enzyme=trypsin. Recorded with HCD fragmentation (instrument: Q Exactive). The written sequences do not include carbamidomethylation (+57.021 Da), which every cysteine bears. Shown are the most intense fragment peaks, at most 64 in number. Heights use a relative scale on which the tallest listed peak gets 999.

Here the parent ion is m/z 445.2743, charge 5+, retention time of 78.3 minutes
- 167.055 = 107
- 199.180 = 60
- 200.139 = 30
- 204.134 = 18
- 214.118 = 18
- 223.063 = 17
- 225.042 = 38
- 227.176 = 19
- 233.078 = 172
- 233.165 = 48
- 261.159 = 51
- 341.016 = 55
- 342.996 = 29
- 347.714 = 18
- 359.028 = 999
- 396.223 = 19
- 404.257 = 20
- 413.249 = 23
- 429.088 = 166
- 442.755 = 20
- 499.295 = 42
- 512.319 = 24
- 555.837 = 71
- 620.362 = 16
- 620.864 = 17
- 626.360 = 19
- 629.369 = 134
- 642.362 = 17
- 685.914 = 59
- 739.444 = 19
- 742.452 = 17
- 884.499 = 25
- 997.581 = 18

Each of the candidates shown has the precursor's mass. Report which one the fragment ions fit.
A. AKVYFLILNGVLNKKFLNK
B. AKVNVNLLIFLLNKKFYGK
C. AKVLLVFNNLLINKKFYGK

Final answer: B, AKVNVNLLIFLLNKKFYGK. Matched b and y ions: 2 for A, 15 for B and 8 for C.

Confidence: 99%
Ion assignments:
b(2): 200.139
y(2): 204.134
b(4)-17: 396.223
b(4): 413.249
y(7)^2: 442.755
y(8)^2: 499.295
b(5): 512.319
y(9)^2: 555.837
y(10)-17^2: 620.864
b(6): 626.360
y(10)^2: 629.369
y(5): 642.362
y(11)^2: 685.914
b(7): 739.444
y(12)^2: 742.452
y(7): 884.499
y(8): 997.581